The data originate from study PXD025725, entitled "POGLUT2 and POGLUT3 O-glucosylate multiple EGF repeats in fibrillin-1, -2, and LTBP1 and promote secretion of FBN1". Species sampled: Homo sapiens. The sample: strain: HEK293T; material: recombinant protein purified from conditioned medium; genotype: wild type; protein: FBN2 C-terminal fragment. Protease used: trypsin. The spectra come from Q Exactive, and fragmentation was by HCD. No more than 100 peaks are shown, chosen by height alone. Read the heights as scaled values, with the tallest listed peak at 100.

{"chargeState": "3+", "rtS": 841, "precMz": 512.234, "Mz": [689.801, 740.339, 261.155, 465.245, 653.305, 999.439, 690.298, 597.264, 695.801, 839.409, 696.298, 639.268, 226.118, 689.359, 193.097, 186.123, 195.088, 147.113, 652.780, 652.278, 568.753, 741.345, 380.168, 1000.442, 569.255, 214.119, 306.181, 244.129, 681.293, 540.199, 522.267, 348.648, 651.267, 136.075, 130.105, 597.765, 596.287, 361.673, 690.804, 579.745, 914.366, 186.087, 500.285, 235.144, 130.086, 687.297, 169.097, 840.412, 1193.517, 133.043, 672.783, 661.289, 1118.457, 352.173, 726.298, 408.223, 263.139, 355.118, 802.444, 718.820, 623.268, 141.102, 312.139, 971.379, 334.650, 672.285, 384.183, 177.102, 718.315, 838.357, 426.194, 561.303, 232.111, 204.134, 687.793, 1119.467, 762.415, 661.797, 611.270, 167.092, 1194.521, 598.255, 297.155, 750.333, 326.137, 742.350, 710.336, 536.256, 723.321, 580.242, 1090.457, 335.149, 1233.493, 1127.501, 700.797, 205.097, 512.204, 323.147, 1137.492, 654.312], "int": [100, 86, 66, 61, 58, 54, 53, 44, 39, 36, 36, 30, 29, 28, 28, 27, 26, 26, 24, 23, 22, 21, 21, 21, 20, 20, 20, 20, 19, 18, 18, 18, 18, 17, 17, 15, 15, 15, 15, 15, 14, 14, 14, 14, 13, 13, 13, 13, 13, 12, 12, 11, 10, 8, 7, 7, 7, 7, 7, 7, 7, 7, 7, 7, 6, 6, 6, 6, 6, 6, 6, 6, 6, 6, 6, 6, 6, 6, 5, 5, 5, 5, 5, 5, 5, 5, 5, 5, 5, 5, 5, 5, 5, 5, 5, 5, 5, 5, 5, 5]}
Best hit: [+57.0215]-VGQGHC[+57.0215]VSGMGFNK 85%
Formula: C63H99N21O20S2 | Calculated monoisotopic mass: 1533.6817 Da | Bonds covered: 13 of 13 | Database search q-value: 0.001 | From protein: Fibrillin-2 (FBN2, P35556) | Precursor neutral mass: 1533.680 Da | Residues the ladder does not order: none
Marked peaks:
130.09 → y1-17
133.04 → Imm-C(cam)
147.11 → y1
167.09 → internal-GH-28
177.10 → internal-GF-28
186.09 → internal-GQ
186.12 → a2
195.09 → internal-GH
205.10 → internal-GF
214.12 → b2
244.13 → y2-17
261.16 → y2
323.15 → internal-QGH
348.65 → b6^2+
355.12 → internal-GHC[+57.0215]
380.17 → internal-GQGH
408.22 → y3
465.25 → y4
536.26 → b5
568.75 → y10^2+
569.26 → y10^2+ iso1
596.29 → y5
597.26 → y11^2+
597.77 → y11^2+ iso1
652.78 → y12-17^2+
653.31 → y6
654.31 → y6 iso1
661.29 → y12^2+
661.80 → y12^2+ iso1
681.29 → y13-17^2+
689.80 → y13^2+
690.30 → y13^2+ iso1
690.80 → y13^2+ iso2
740.34 → y7
741.35 → y7 iso1
742.35 → y7 iso2
839.41 → y8
840.41 → y8 iso1
999.44 → y9
1000.44 → y9 iso1
1193.52 → y11
1194.52 → y11 iso1